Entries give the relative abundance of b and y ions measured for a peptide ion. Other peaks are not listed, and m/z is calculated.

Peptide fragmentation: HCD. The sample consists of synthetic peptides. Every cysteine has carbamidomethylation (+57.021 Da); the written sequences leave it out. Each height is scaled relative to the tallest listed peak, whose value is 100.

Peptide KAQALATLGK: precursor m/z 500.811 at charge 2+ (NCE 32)
147.113	31	y(1)+
200.139	19	b(2)+
204.134	93	y(2)+
317.218	28	y(3)+
328.198	13	b(3)+
342.706	1	b(7)++
399.235	7	b(4)+
418.266	32	y(4)+
489.303	31	y(5)+
512.319	15	b(5)+
583.356	15	b(6)+
602.387	29	y(6)+
673.424	51	y(7)+
684.404	29	b(7)+
797.488	16	b(8)+
801.483	53	y(8)+
854.509	15	b(9)+
872.520	100	y(9)+

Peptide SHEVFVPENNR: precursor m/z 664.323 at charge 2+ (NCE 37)
175.119	32	y(1)+
225.098	100	b(2)+
354.141	69	b(3)+
403.205	9	y(3)+
453.209	18	b(4)+
600.278	20	b(5)+
629.300	50	y(5)+
728.369	19	y(6)+
875.437	57	y(7)+
974.505	36	y(8)+
1103.548	41	y(9)+

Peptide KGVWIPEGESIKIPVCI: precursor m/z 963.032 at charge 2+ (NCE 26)
285.192	9	b(3)+
292.133	36	y(2)+
391.201	2	y(3)+
471.271	11	b(4)+
488.254	100	y(4)+
584.355	77	b(5)+
601.338	11	y(5)+
671.358	3	y(12)++
681.408	2	b(6)+
719.409	16	b(13)++
727.900	2	y(13)++
729.433	6	y(6)+
767.935	6	b(14)++
810.451	4	b(7)+
817.469	18	b(15)++
842.517	2	y(7)+
897.485	12	b(16)++
898.984	2	y(16)++
929.549	3	y(8)+
996.515	5	b(9)+
1058.591	1	y(9)+
1083.547	2	b(10)+
1115.613	2	y(10)+
1196.631	8	b(11)+
1324.726	8	b(12)+
1341.708	36	y(12)+
1437.810	24	b(13)+

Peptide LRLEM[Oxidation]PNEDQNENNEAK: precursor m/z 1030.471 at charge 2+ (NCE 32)
147.113	38	y(1)+
218.150	88	y(2)+
270.192	25	b(2)+
347.193	25	y(3)+
383.277	6	b(3)+
461.235	31	y(4)+
512.319	81	b(4)+
575.278	56	y(5)+
659.354	100	b(5)+
678.814	12	b(11)++
704.321	25	y(6)+
743.336	19	b(12)++
800.357	12	b(13)++
818.364	31	y(7)+
857.378	19	b(14)++
870.450	19	b(7)+
921.900	25	b(15)++
946.422	44	y(8)+
999.493	38	b(8)+
1061.449	19	y(9)+
1114.520	62	b(9)+
1190.492	12	y(10)+
1242.578	31	b(10)+
1356.621	31	b(11)+
1401.588	50	y(12)+
1485.664	31	b(12)+
1548.623	12	y(13)+
1599.707	12	b(13)+
1713.750	12	b(14)+
1842.792	19	b(15)+
1913.829	6	b(16)+

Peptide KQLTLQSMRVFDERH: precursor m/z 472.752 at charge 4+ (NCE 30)
156.077	13	y(1)+
156.593	2	y(2)++
221.114	31	y(3)++
236.150	2	b(4)++
257.161	3	b(2)+
312.178	4	y(2)+
370.245	11	b(3)+
392.857	4	y(9)+++
435.544	2	y(10)+++
441.220	29	y(3)+
471.293	38	b(4)+
473.238	6	y(11)+++
479.746	3	y(7)++
543.808	2	b(9)++
545.267	12	y(8)++
556.247	6	y(4)+
578.310	2	b(14)+++
584.377	19	b(5)+
588.783	100	y(9)++
593.342	2	b(10)++
652.812	64	y(10)++
703.316	2	y(5)+
709.354	11	y(11)++
724.390	10	b(12)++
759.878	7	y(12)++
802.384	1	y(6)+

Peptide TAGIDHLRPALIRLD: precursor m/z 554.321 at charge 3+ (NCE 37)
134.045	11	y(1)+
173.092	20	b(2)+
230.114	14	b(3)+
247.129	3	y(2)+
315.203	2	y(5)++
477.298	5	y(8)++
533.840	11	y(9)++
602.370	100	y(10)++
629.398	3	y(5)+
659.883	46	y(11)++
700.435	4	y(6)+
716.425	10	y(12)++
744.936	96	y(13)++
780.454	29	y(14)++
797.488	17	y(7)+

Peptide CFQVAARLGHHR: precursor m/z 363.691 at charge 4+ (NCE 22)
156.593	10	y(2)++
175.119	24	y(1)+
225.122	3	y(3)++
306.511	32	y(8)+++
308.106	11	b(2)+
310.175	2	y(5)++
312.178	18	y(2)+
339.534	35	y(9)+++
380.863	6	b(10)+++
382.220	11	y(10)+++
388.225	3	y(6)++
423.744	40	y(7)++
431.243	31	y(11)+++
436.165	13	b(3)+
449.237	5	y(3)+
459.262	100	y(8)++
502.261	3	b(9)++
508.797	66	y(9)++
535.233	2	b(4)+
570.790	6	b(10)++
572.826	13	y(10)++

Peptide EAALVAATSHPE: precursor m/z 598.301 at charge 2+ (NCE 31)
148.060	3	y(1)+
201.087	24	b(2)+
245.113	16	y(2)+
272.124	66	b(3)+
382.172	12	y(3)+
385.208	30	b(4)+
406.201	2	y(8)++
469.204	10	y(4)+
484.277	8	b(5)+
555.314	4	b(6)+
570.252	17	y(5)+
641.289	34	y(6)+
712.326	100	y(7)+
811.394	61	y(8)+
924.479	15	y(9)+
995.516	9	y(10)+

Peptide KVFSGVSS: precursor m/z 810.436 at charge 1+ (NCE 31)
193.082	13	y(2)+
228.171	7	b(2)+
375.239	31	b(3)+
462.271	32	b(4)+
519.293	24	b(5)+
583.272	23	y(6)+
618.361	100	b(6)+
705.393	31	b(7)+

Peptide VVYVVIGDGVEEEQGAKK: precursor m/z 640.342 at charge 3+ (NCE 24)
199.144	25	b(2)+
362.207	18	b(3)+
461.276	7	b(4)+
537.775	2	y(10)++
560.344	3	b(5)+
595.288	2	y(11)++
623.799	18	y(12)++
680.341	27	y(13)++
729.875	53	y(14)++
779.410	27	y(15)++
860.941	100	y(16)++
910.475	6	y(17)++
918.453	3	y(8)+
1074.543	2	y(10)+
1246.591	5	y(12)+
1359.675	2	y(13)+

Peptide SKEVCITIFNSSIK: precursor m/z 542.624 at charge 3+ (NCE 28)
147.113	4	y(1)+
216.134	6	b(2)+
260.197	2	y(2)+
302.642	10	b(5)++
347.229	3	y(3)+
348.190	7	y(6)++
359.184	2	b(6)++
404.732	4	y(7)++
409.707	24	b(7)++
434.261	8	y(4)+
444.245	8	b(4)+
548.304	23	y(5)+
604.276	32	b(5)+
695.372	100	y(6)+
717.360	19	b(6)+
740.379	3	b(13)++
808.456	52	y(7)+
818.408	22	b(7)+
909.504	38	y(8)+
931.492	7	b(8)+
1022.588	3	y(9)+

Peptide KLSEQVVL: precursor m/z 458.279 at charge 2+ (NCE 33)
132.102	56	y(1)+
231.170	25	y(2)+
242.186	5	b(2)+
293.663	11	b(5)++
329.218	5	b(3)+
343.198	1	b(6)++
458.261	12	b(4)+
586.320	64	b(5)+
685.388	100	b(6)+
784.456	19	b(7)+

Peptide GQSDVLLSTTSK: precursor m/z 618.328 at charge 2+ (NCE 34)
147.113	8	y(1)+
186.087	100	b(2)+
234.145	24	y(2)+
273.119	16	b(3)+
335.193	32	y(3)+
388.146	11	b(4)+
436.240	36	y(4)+
487.215	6	b(5)+
523.272	94	y(5)+
636.356	78	y(6)+
749.440	84	y(7)+
848.509	27	y(8)+
963.536	24	y(9)+
1050.568	70	y(10)+

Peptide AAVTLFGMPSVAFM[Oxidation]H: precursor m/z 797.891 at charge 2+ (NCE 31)
143.081	21	b(2)+
156.077	56	y(1)+
242.150	43	b(3)+
303.112	24	y(2)+
343.198	75	b(4)+
402.689	4	y(7)++
450.181	26	y(3)+
456.282	33	b(5)+
468.209	2	y(8)++
521.218	32	y(4)+
570.254	4	y(10)++
603.350	8	b(6)+
620.286	12	y(5)+
626.796	2	y(11)++
660.372	13	b(7)+
707.318	7	y(6)+
791.412	4	b(8)+
804.371	100	y(7)+
935.411	21	y(8)+
992.433	83	y(9)+
1139.501	80	y(10)+
1252.585	19	y(11)+
1353.633	12	y(12)+